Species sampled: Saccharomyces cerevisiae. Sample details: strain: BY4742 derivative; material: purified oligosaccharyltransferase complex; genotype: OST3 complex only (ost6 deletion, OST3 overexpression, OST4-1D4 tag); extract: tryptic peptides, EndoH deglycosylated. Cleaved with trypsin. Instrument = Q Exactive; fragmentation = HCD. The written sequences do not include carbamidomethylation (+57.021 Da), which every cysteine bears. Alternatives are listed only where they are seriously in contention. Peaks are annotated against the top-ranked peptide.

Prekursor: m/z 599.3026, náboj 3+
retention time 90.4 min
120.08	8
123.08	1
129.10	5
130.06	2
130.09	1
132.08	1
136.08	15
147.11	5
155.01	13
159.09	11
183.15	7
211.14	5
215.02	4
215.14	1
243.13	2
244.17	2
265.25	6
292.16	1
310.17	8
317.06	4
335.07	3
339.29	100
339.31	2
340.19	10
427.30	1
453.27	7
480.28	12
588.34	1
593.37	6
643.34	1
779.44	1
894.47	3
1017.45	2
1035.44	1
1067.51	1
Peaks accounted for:
- 147.11: y1
- 310.17: y2
- 480.28: y4
- 593.37: y5
- 779.44: y6
- 894.47: y7
- 211.14: b2
- 340.19: b3
- 453.27: b4
- 1017.45: b9
- 129.10: y1-H2O
- 130.09: y1-NH3
- 292.16: y2-H2O
- 183.15: a2
- 136.08: Imm-Y
- 159.09: Imm-W
Top hit: PIELYNGDDWIGLYK (0.99)
Modified residues: none | Molecular formula: C85H122N18O25 | Precursor mass error: +1.7 ppm | Share of listed intensity explained: 39% | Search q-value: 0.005 | Observed mass: 1794.886 Da | Residues whose order the peaks leave open: P1-I2, Y5-D8, G12-L13